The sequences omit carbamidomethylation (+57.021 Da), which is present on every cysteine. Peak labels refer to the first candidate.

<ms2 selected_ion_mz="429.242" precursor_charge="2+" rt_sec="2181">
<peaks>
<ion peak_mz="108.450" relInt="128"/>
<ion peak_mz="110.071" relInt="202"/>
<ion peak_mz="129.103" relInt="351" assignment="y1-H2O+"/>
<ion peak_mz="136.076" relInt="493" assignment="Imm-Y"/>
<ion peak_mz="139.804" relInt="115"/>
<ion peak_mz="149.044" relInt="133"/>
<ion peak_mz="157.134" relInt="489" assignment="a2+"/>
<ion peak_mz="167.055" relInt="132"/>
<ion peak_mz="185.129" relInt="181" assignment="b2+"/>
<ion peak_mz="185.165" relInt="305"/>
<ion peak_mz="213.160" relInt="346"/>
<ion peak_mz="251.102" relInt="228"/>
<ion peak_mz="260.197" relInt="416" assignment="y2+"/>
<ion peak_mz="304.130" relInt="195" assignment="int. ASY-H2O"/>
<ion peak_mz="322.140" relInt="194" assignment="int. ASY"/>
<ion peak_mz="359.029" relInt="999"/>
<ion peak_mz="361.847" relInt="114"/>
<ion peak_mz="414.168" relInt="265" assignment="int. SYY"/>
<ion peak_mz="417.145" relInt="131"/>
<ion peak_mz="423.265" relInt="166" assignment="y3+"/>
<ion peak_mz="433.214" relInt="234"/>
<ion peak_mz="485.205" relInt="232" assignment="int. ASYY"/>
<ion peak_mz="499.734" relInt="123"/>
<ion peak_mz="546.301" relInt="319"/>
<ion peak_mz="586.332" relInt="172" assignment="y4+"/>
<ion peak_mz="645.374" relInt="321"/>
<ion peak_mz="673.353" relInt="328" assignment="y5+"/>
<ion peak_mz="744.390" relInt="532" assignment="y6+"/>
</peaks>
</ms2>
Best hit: IASYYIK (prob. 99%)
Modified residues: none | Formula: C42H64N8O11 | Calculated monoisotopic mass: 856.4695 Da | Bonds covered: 5 of 6 | Precursor neutral mass: 856.469 Da | Order not shown by the fragments: I6-K7

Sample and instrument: Protein digestion was performed with trypsin. Fragmentation: HCD; instrument: Q Exactive.